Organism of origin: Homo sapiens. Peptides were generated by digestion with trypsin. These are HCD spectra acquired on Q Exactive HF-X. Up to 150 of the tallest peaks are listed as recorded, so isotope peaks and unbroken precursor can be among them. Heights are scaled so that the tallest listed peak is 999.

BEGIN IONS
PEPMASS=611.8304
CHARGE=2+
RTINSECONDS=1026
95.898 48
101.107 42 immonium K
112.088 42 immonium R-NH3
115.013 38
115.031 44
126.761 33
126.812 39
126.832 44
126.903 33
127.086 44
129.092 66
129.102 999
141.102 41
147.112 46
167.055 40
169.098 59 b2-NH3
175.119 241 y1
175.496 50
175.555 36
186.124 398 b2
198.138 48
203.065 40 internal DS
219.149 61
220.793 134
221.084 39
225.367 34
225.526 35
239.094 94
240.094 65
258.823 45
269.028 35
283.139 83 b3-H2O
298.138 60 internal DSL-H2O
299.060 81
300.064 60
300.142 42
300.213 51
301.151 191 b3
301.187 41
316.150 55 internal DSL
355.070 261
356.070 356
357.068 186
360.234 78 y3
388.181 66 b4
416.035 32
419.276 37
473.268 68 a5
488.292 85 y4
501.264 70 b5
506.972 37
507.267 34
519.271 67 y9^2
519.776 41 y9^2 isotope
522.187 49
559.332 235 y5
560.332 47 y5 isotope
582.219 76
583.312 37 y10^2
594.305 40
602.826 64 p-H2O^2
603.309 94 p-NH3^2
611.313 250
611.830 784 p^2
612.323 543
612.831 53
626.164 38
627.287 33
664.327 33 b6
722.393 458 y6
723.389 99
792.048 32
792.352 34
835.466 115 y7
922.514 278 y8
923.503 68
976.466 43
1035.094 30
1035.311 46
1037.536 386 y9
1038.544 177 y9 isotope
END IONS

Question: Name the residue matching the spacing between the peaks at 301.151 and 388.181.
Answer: Subtraction gives 87.030, which matches the residue mass of serine (S) (87.032).

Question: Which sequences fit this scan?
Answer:
* GKDSLYAQGKR - near certain

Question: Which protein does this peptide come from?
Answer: Large ribosomal subunit protein eL42 (RPL36A, P83881), residues 29 to 39.

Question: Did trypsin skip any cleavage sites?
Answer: Yes: after K2 and K10 (2 in all).

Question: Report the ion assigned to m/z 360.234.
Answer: It is y3 at m/z 360.234: the last 3 residues (GKR), charge 1+.

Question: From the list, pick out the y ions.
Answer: y1, y3, y4, y5, y6, y7, y8, y9 and y10.